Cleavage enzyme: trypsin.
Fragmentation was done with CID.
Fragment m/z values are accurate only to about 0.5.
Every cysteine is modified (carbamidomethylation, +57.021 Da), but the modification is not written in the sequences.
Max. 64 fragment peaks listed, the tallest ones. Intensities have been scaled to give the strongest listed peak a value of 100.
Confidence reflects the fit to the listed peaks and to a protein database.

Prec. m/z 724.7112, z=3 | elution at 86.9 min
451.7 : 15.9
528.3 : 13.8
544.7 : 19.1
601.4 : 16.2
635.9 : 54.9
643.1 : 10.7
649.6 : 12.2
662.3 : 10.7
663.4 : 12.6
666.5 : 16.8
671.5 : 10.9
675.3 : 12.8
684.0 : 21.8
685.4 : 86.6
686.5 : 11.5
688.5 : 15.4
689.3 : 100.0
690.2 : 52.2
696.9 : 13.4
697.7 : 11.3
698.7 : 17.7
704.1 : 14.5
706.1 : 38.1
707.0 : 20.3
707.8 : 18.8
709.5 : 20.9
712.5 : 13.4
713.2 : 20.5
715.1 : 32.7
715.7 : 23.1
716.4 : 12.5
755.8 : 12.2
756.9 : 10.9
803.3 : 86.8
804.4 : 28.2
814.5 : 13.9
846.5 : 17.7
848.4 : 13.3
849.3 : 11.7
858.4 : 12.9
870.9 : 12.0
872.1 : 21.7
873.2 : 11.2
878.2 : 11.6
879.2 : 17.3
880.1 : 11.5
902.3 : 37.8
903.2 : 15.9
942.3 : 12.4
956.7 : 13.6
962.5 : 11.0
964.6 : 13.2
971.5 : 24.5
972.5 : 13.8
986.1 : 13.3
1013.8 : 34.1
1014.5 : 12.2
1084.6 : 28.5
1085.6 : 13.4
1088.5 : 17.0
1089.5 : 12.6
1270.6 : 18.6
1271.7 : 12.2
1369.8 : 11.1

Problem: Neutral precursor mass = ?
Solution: 2171.112 Da; that is (m/z − 1.00728) times 3.

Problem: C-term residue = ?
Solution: Residue: lysine (K).

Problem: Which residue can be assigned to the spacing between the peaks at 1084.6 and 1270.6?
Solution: The distance between the peaks is 186.0, which fits the residue mass of tryptophan (W), 186.1.

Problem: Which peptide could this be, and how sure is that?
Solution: MLAVLDTNILWVNPDCGLK
Probability correct: 99%

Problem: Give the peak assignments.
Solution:
- y8++, 451.7
- b5+, 528.3
- y9++, 544.7
- y10++, 601.4
- b11++, 635.9
- b12++, 685.4
- y6+, 689.3
- y6+ M+1, 690.2
- y12++, 715.1
- a7+, 716.4
- y7+, 803.3
- y7+ M+1, 804.4
- b15++, 848.4
- b8+, 858.4
- y8+, 902.3
- y8+ M+1, 903.2
- y17++, 964.6
- b9+, 971.5
- b9+ M+1, 972.5
- b18++, 1013.8
- b10+, 1084.6
- b10+ M+1, 1085.6
- y9+, 1088.5
- y9+ M+1, 1089.5
- b11+, 1270.6
- b11+ M+1, 1271.7
- b12+, 1369.8

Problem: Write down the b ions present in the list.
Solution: b5, b8, b9, b10, b11, b12, b15 and b18.